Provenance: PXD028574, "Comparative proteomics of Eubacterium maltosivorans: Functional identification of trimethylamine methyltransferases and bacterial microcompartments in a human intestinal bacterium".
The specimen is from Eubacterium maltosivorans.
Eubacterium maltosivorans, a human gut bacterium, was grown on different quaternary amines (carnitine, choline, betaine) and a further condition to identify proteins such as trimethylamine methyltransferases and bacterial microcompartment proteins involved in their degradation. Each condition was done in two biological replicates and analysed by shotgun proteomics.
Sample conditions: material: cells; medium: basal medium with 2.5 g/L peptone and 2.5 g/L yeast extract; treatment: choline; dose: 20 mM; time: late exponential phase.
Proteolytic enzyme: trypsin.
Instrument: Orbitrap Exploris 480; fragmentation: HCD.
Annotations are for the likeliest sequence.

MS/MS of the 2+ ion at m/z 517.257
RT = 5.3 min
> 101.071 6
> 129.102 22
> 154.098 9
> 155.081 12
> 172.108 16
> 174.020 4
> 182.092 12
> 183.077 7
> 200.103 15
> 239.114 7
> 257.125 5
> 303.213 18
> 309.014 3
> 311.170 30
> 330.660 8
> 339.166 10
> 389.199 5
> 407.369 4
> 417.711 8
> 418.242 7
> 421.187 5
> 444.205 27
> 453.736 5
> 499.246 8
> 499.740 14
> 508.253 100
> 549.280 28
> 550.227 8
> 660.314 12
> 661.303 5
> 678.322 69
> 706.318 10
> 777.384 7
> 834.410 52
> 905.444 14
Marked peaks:
303.213 → y2
418.242 → y3
549.280 → y4
678.322 → y5
777.384 → y6
389.199 → y6^2
834.410 → y7
417.711 → y7^2
905.444 → y8
200.103 → b2
257.125 → b3
444.205 → b8^2
129.102 → y1-18
660.314 → y5-18
661.303 → y5-17
330.660 → y5-18^2
182.092 → b2-18
183.077 → b2-17
239.114 → b3-18
339.166 → b4-17
101.071 → a1
172.108 → a2
508.253 → precursor-18^2
Best match: QAGVEMDRK (confident)
Monoisotopic mass: 1032.5022 Da
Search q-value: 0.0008
Source protein: Large ribosomal subunit protein bL20 (rplT, A0A4P9C512)
Position in protein: 85-93
Species: Eubacterium maltosivorans
Observed mass: 1032.499 Da
Order not fixed by the main ion series: none